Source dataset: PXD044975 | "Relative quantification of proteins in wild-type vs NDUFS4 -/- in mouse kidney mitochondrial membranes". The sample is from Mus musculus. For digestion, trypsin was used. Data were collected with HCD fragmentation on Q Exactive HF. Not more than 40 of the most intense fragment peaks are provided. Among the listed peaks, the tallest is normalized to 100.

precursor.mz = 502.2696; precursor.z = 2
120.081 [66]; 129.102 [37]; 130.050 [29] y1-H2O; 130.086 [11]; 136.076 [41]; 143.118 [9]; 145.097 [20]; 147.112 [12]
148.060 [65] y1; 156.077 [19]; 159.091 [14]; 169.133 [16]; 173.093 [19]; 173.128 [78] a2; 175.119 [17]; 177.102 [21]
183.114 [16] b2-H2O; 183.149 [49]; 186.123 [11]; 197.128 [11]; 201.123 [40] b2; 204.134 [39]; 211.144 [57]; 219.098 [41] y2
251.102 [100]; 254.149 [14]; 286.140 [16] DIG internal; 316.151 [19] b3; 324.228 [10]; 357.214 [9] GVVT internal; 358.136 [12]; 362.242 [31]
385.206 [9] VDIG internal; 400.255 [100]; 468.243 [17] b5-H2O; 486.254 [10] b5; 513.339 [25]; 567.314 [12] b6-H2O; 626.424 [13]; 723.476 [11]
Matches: {"TVDIGVVTAE": "99%"}
Modified residues: none | Calculated monoisotopic mass: 1002.5233 Da | Precursor mass error: +1.3 ppm | Share of listed intensity explained: 32% | Precursor neutral mass: 1002.525 Da | Order taken from the database: T1-V2, I4-G5, V6-T8